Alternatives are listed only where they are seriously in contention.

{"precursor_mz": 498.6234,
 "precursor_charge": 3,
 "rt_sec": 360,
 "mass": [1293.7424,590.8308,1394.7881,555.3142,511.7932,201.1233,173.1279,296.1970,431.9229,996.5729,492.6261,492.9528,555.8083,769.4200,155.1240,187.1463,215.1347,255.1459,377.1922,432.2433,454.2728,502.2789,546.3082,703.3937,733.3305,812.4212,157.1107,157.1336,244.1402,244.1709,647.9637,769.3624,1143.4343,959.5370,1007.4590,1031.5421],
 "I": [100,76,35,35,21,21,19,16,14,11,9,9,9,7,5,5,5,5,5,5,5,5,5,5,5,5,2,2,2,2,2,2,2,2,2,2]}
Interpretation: VTLASPRPGSQKPR
Certainty: 90%
Molecular formula: C64H112N22O19
Intensity explained: 79%
Cleavages seen: 6 of 13
Stretches of unproven order: P6-R7, P8-R14
Peak identities: {"y12": 1293.7424, "y11++": 590.8308, "y13": 1394.7881, "y10++": 555.3142, "y9++": 511.7932, "b2": 201.1233, "a2": 173.1279, "b3-H2O": 296.1970, "precursor-H2O+++": 492.6261, "precursor-NH3+++": 492.9528, "y7": 769.4200, "y2-NH3": 255.1459, "b5-H2O": 454.2728, "y10-H2O++": 546.3082}

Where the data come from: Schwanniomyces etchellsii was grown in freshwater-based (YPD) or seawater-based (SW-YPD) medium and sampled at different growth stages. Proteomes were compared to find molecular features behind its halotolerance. Experimental condition: organism: Schwanniomyces etchellsii; strain: CECT 11406; material: yeast cells. The proteins were cleaved with trypsin. Instrument: TripleTOF 6600+.